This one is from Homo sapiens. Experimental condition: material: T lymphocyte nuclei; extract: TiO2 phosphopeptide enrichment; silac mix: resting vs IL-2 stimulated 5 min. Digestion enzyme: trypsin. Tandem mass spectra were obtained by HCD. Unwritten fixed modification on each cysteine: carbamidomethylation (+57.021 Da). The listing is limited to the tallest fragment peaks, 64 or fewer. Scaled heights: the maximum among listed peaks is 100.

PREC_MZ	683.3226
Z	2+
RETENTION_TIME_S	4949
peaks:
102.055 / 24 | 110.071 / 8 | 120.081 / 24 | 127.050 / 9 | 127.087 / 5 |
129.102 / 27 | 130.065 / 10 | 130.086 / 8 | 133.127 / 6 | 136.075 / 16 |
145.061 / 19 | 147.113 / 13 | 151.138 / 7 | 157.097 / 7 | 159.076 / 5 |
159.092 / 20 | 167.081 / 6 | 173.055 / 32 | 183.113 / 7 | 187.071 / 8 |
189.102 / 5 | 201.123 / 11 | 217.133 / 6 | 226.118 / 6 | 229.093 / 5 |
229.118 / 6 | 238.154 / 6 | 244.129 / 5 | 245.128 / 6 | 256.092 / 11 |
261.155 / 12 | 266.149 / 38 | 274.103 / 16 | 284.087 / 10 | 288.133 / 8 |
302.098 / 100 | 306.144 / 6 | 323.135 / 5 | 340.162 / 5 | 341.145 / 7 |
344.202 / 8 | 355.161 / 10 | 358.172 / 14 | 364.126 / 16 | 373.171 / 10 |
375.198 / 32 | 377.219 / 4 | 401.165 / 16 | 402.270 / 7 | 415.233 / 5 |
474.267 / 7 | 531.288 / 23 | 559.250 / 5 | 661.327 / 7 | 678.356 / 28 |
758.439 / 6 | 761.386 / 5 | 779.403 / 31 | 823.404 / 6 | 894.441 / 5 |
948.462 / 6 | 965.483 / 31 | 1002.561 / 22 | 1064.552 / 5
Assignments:
| m/z | ion |
|---|---|
| 147.113 | y1 +K |
| 261.155 | y2 +N |
| 375.198 | y3 +N |
| 474.267 | y4 +V |
| 531.288 | y5 +G |
| 678.356 | y6 +F |
| 779.403 | y7 +T |
| 965.483 | y8 +W |
| 1064.552 | y9 +V |
| 173.055 | b2 +N[Deamidated]G |
| 302.098 | b3 +E |
| 401.165 | b4 +V |
| 129.102 | y1-H2O |
| 130.086 | y1-NH3 |
| 244.129 | y2-NH3 |
| 358.172 | y3-NH3 |
| 661.327 | y6-NH3 |
| 761.386 | y7-H2O |
| 948.462 | y8-NH3 |
| 284.087 | b3-H2O |
| 145.061 | a2 |
| 274.103 | a3 |
| 373.171 | a4 |
| 157.097 | internal GV |
| 159.076 | internal GE-CO |
| 187.071 | internal GE |
| 201.123 | internal EV-CO |
| 229.093 | internal NN |
| 229.118 | internal EV |
| 288.133 | internal WT |
| 306.144 | internal TFG |
| 102.055 | immonium E |
| 120.081 | immonium F |
| 159.092 | immonium W |
Peptide matches:
#1 N[Deamidated]GEVWTFGVNNK, very high
Mods: deamidation on N1
Elemental formula: C61H88N16O20
Share of listed intensity explained: 69%
From protein: E3 ubiquitin-protein ligase MYCBP2 (MYCBP2, O75592)
Organism: Homo sapiens
Precursor neutral mass: 1364.631 Da
Residues the ladder does not order: N1-G2